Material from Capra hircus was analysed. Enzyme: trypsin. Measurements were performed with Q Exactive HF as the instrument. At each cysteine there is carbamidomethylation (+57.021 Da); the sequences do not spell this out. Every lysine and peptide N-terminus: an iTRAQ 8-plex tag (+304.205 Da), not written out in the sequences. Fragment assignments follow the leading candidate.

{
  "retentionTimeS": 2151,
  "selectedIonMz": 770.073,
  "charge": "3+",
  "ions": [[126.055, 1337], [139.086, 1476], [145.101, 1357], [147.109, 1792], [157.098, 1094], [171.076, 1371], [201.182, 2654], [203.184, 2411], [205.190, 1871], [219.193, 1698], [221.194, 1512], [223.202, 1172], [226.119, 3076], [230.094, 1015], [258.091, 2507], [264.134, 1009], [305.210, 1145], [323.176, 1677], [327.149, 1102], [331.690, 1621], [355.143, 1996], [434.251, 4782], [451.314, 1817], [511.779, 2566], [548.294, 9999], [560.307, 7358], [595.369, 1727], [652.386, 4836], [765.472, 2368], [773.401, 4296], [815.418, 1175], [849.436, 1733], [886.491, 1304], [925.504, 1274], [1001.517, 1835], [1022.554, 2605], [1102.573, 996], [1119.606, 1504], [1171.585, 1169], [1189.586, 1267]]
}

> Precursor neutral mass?
The calculation (m/z − 1.00728) × 3 returns 2307.197 Da.

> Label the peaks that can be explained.
451.314 -> y1; 595.369 -> y3; 652.386 -> y4; 765.472 -> y5; 925.504 -> y6; 1022.554 -> y7; 511.779 -> y7++; 1119.606 -> y8; 560.307 -> y8++; 434.251 -> b1; 548.294 -> b2; 773.401 -> b4; 886.491 -> b5; 1001.517 -> b6; 1102.573 -> b7; 1189.586 -> b8; 1171.585 -> b8-H2O; 226.119 -> int PQ; 230.094 -> int PC-CO; 258.091 -> int PC; 355.143 -> int PPC; 305.210 -> intact tag

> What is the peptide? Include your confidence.
ENPQLDTSPPCLGGSK
Confidence: confident
Alternative assignments: none close

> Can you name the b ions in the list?
b1, b2, b4, b5, b6, b7 and b8.

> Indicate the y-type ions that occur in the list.
y1, y3, y4, y5, y6, y7 and y8.